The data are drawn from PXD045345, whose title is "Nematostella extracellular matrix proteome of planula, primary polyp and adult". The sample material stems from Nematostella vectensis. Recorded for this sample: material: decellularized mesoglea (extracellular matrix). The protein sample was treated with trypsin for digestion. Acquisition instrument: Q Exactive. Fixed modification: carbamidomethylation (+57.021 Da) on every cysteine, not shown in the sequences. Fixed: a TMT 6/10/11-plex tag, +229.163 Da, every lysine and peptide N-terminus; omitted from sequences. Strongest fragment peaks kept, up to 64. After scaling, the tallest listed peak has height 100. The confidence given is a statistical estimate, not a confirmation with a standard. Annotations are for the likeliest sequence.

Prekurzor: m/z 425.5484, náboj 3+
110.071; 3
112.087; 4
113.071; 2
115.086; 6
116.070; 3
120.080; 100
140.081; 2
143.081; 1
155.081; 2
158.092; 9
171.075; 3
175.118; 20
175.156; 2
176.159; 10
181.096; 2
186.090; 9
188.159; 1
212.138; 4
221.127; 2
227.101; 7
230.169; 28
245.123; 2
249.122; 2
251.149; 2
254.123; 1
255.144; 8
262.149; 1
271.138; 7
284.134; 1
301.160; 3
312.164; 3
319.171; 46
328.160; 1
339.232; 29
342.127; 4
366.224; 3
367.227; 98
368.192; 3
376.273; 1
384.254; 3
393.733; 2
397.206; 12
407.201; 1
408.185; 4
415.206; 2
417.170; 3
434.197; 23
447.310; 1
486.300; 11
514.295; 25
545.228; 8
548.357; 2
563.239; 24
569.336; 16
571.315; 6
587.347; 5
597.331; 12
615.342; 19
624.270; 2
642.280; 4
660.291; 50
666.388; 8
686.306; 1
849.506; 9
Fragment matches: 110.071 imm. H; 112.087 imm. R-NH3; 120.080 imm. F; 158.092 y1-NH3+; 175.118 y1+; 221.127 int(FT-CO); 227.101 int(PE); 230.169 cleaved tag; 245.123 y2-NH3+; 249.122 int(FT); 262.149 y2+; 301.160 y3-H2O+; 319.171 y3+; 339.232 a1+; 342.127 int(PED); 367.227 b1+; 417.170 y4-NH3+; 434.197 y4+; 486.300 a2+; 514.295 b2+; 545.228 y5-H2O+; 563.239 y5+; 587.347 a3+; 597.331 b3-H2O+; 615.342 b3+; 642.280 y6-H2O+; 660.291 y6+
Putative peptide: HFTPEDGSR
P(correct): 0.99
Elemental formula: C52[13C]4H84N15[15N]O18 | Calculated monoisotopic mass: 1273.6254 Da | Precursor mass error: -1.6 ppm | Intensity explained: 79% | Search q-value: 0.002 | Taxon: Nematostella vectensis | Precursor neutral mass: 1273.623 Da | Order taken from the database: none